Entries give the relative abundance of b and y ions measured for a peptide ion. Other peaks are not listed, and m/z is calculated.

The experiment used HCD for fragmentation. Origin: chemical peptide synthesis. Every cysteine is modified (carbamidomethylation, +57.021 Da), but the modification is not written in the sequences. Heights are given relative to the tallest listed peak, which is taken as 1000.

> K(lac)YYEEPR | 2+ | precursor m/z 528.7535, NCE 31
- 175.119		82 <y1>
- 272.172		550 <y2>
- 347.164		30 <y5(2+)>
- 364.187		168 <b2>
- 401.214		111 <y3>
- 428.695		1 <y6(2+)>
- 527.250		82 <b3>
- 530.257		200 <y4>
- 656.293		13 <b4>
- 693.320		1000 <y5>
- 785.335		7 <b5>
- 856.384		408 <y6>
- 882.388		2 <b6>

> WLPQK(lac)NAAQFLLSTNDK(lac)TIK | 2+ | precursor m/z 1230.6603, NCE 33
- 147.113		494 <y1>
- 891.478		305 <y7>
- 978.510		1000 <y8>
- 1081.079		452 <y18(2+)>
- 1091.594		856 <y9>
- 1204.678		539 <y10>
- 1351.747		709 <y11>
- 1550.842		662 <y13>

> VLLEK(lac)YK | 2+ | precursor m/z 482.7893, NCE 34
- 147.113		256 <y1>
- 213.160		316 <b2>
- 310.176		241 <y2>
- 376.713		11 <y5(2+)>
- 433.255		13 <y6(2+)>
- 510.292		396 <y3>
- 639.335		381 <y4>
- 752.419		1000 <y5>
- 865.503		301 <y6>

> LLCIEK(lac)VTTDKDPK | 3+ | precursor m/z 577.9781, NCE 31
- 147.113		286 <y1>
- 227.175		186 <b2>
- 244.166		1000 <y2>
- 352.185		6 <y6(2+)>
- 359.193		62 <y3>
- 402.709		14 <y7(2+)>
- 452.243		11 <y8(2+)>
- 464.762		7 <b7(2+)>
- 487.287		40 <y4>
- 602.314		3 <y5>
- 616.822		9 <y10(2+)>
- 673.364		4 <y11(2+)>
- 703.362		11 <y6>
- 804.410		80 <y7>
- 809.921		56 <y13(2+)>
- 903.478		33 <y8>
- 1103.594		49 <y9>
- 1232.637		30 <y10>

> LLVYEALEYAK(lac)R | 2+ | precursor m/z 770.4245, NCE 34
- 175.119		1000 <y1>
- 227.175		758 <b2>
- 326.244		69 <b3>
- 609.336		211 <y4>
- 738.378		107 <y5>
- 851.462		180 <y6>
- 922.499		270 <y7>
- 1051.542		183 <y8>
- 1214.605		214 <y9>
- 1313.674		66 <y10>

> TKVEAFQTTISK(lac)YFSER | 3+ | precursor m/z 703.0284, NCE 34
- 175.119		628 <y1>
- 230.150		150 <b2>
- 304.162		94 <y2>
- 329.218		73 <b3>
- 351.166		49 <y5(2+)>
- 391.194		285 <y3>
- 451.224		53 <y6(2+)>
- 458.261		57 <b4>
- 529.298		90 <b5>
- 538.262		417 <y4>
- 551.282		112 <y8(2+)>
- 676.366		120 <b6>
- 701.325		655 <y5>
- 804.425		101 <b7>
- 901.441		255 <y6>
- 902.462		178 <b15(2+)>
- 905.473		60 <b8>
- 988.473		1000 <y7>
- 1006.520		70 <b9>
- 1101.557		486 <y8>
- 1119.604		72 <b10>
- 1202.605		190 <y9>
- 1206.636		58 <b11>
- 1303.653		90 <y10>

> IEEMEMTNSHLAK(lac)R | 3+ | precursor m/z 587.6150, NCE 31
- 175.119		1000 <y1>
- 348.711		31 <y5(2+)>
- 372.177		176 <b3>
- 375.235		30 <y2>
- 446.272		111 <y3>
- 449.249		762 <y7(2+)>
- 499.773		119 <y8(2+)>
- 503.217		27 <b4>
- 559.356		118 <y4>
- 565.293		219 <y9(2+)>
- 629.814		271 <y10(2+)>
- 695.334		91 <y11(2+)>
- 696.415		143 <y5>
- 759.856		245 <y12(2+)>
- 783.447		180 <y6>
- 824.377		63 <y13(2+)>
- 897.490		177 <y7>
- 998.538		259 <y8>
- 1129.578		61 <y9>
- 1202.482		164 <b10>
- 1258.621		31 <y10>

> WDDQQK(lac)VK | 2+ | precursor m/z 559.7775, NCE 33
- 147.113		398 <y1>
- 246.181		172 <y2>
- 302.114		101 <b2>
- 417.140		99 <b3>
- 446.297		341 <y3>
- 545.199		52 <b4>
- 574.356		264 <y4>
- 673.258		84 <b5>
- 702.414		236 <y5>
- 817.441		736 <y6>
- 932.468		1000 <y7>

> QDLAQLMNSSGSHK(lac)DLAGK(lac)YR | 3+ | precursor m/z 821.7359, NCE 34
- 175.119		1000 <y1>
- 244.093		643 <b2>
- 338.182		197 <y2>
- 357.177		385 <b3>
- 428.214		213 <b4>
- 595.320		317 <y4>
- 616.325		197 <y9(2+)>
- 666.357		346 <y5>
- 688.352		107 <y11(2+)>
- 731.868		124 <y12(2+)>
- 775.384		277 <y13(2+)>
- 779.441		327 <y6>
- 832.405		464 <y14(2+)>
- 894.468		429 <y7>
- 897.926		699 <y15(2+)>
- 954.468		428 <y16(2+)>
- 1054.016		123 <y18(2+)>
- 1094.584		351 <y8>
- 1231.643		206 <y9>
- 1375.696		151 <y11>
- 1462.729		123 <y12>
- 1549.760		104 <y13>
- 1663.803		113 <y14>

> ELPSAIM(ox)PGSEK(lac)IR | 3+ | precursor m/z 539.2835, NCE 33
- 175.119		179 <y1>
- 243.134		64 <b2>
- 288.203		23 <y2>
- 381.211		19 <y6(2+)>
- 427.219		21 <b4>
- 488.319		230 <y3>
- 595.316		22 <y10(2+)>
- 617.362		134 <y4>
- 687.358		23 <y12(2+)>
- 704.394		1000 <y5>
- 721.366		43 <b13(2+)>
- 758.375		29 <b7>

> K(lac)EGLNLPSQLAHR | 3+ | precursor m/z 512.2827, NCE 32
- 156.593		37 <y2(2+)>
- 175.119		342 <y1>
- 192.111		33 <y3(2+)>
- 194.097		5 <b3(2+)>
- 248.653		29 <y4(2+)>
- 250.639		12 <b4(2+)>
- 312.178		270 <y2>
- 312.682		23 <y5(2+)>
- 330.166		249 <b2>
- 356.198		21 <y6(2+)>
- 383.215		326 <y3>
- 387.187		140 <b3>
- 404.725		619 <y7(2+)>
- 412.729		9 <b7(2+)>
- 461.267		62 <y8(2+)>
- 496.299		348 <y4>
- 500.271		191 <b4>
- 574.830		7 <y10(2+)>
- 603.341		65 <y11(2+)>
- 614.314		487 <b5>
- 624.358		205 <y5>
- 667.862		41 <y12(2+)>
- 711.390		447 <y6>
- 727.398		202 <b6>
- 808.442		1000 <y7>
- 824.451		35 <b7>
- 921.526		20 <y8>
- 1035.569		15 <y9>
- 1039.542		10 <b9>
- 1152.626		3 <b10>

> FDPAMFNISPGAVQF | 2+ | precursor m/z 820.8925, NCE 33
- 166.086		390 <y1>
- 263.103		180 <b2>
- 294.145		578 <y2>
- 360.155		133 <b3>
- 393.213		135 <y3>
- 431.193		301 <b4>
- 562.233		523 <b5>
- 618.325		1000 <y6>
- 705.357		358 <y7>
- 709.301		383 <b6>
- 823.344		227 <b7>
- 936.428		319 <b8>
- 1023.460		181 <b9>
- 1248.572		55 <b12>

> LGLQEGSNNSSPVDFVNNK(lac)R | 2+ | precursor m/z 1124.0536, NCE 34
- 171.113		176 <b2>
- 175.119		560 <y1>
- 489.278		244 <y3>
- 603.321		611 <y4>
- 702.389		214 <y5>
- 849.458		583 <y6>
- 964.485		284 <y7>
- 1160.606		1000 <y9>
- 1247.638		268 <y10>
- 1334.670		307 <y11>
- 1706.809		294 <y15>

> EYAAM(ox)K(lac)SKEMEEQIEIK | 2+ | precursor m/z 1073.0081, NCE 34
- 147.113		1000 <y1>
- 260.197		526 <y2>
- 293.113		419 <b2>
- 630.382		671 <y5>